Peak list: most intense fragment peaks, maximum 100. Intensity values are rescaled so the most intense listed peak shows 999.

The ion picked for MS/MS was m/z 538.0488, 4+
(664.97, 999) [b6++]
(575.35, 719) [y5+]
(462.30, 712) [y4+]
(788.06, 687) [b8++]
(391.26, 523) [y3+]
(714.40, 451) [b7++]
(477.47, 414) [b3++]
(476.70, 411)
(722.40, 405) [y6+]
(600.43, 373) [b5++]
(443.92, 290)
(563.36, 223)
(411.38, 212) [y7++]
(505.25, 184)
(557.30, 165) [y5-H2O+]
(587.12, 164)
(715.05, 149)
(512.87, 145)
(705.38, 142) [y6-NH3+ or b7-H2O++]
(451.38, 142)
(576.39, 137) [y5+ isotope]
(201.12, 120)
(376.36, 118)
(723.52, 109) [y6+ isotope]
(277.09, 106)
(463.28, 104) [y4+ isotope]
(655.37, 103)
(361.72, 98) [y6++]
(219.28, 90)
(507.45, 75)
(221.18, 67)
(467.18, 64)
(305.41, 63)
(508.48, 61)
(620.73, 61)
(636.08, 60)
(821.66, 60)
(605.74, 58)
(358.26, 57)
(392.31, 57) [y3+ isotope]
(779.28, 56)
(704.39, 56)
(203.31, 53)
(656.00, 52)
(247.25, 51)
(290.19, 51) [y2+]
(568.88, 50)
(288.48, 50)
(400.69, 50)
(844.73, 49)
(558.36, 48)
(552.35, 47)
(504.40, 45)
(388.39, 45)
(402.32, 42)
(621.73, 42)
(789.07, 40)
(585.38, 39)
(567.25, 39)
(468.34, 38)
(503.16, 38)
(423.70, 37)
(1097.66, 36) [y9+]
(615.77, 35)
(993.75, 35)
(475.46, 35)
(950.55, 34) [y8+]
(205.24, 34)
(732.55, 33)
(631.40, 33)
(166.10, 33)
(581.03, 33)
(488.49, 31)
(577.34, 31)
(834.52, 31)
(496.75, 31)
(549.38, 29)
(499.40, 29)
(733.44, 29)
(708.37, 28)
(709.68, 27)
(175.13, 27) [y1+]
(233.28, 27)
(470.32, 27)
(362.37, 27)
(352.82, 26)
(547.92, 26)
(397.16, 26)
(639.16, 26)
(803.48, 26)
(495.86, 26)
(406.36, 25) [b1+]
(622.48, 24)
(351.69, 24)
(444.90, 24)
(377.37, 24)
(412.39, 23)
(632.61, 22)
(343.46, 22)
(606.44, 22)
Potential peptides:
1) (itraq8)-TDK(itraq8)VFEVM(ox)LATDR - very high, 99%
Modified residues: an iTRAQ 8-plex tag on the N-terminus, an iTRAQ 8-plex tag on K3 and oxidation on M8
Chemical formula: C80[13C]14H157N23[15N]2O29S
Share of listed intensity explained: 57%
Protein match: Protein-L-isoaspartate(D-aspartate) O-methyltransferase (Pcmt1, P22062)
Position in protein: 25-37
Observed mass: 2148.166 Da
Order not shown by the fragments: D2-K3

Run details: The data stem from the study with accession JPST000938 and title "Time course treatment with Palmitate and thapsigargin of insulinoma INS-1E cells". This sample is of Rattus rattus origin. The sample was digested using trypsin. Mass spectrometer: LTQ Orbitrap Velos. Fragmentation method: CID. The fragment scans are low resolution (about ±0.5 m/z).